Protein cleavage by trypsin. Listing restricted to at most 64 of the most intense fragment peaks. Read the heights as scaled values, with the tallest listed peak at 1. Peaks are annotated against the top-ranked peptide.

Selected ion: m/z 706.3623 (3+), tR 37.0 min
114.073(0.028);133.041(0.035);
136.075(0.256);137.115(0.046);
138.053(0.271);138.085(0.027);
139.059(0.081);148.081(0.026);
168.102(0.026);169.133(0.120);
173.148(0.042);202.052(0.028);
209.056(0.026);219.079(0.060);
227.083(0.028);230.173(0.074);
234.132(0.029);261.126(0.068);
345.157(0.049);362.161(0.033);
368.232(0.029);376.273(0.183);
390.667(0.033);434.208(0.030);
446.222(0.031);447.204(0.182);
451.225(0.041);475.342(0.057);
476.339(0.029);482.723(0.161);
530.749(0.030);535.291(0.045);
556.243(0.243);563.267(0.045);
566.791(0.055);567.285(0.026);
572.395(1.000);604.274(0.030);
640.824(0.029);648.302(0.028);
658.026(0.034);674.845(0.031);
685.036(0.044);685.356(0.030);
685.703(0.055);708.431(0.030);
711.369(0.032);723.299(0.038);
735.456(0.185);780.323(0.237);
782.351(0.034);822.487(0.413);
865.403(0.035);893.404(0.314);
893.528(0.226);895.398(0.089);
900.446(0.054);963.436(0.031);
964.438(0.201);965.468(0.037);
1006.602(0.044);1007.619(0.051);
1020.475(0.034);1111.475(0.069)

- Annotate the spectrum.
  133.041 → immonium C(cam)
136.075 → immonium Y
219.079 → int. AM(ox)
261.126 → int. M(ox)I
368.232 → y4^2+
376.273 → y1
475.342 → y2
563.267 → b3
572.395 → y3
723.299 → b4
735.456 → y4
780.323 → b5
822.487 → y5
865.403 → a6
893.404 → b6
893.528 → y6
900.446 → b7-CH4SO
964.438 → b7
1006.602 → y7
1111.475 → b8

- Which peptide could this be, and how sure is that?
  (tmt)-EGM(ox)C(cam)GIAM(ox)IASYPVK(tmt)
Posterior probability: 99%

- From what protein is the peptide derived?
  Cysteine peptidase 3 (A0A8K1NY12, Haematococcus lacustris), residues 354 to 368 (other genes whose proteins hold it: 1).

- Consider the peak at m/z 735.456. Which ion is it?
  m/z: 735.456 | Ion: y4 | Description: the last 4 residues (YPVK), charge 1+

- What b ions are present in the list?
  b3, b4, b5, b6, b7 and b8.

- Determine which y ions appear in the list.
  y1, y2, y3, y4, y5, y6 and y7.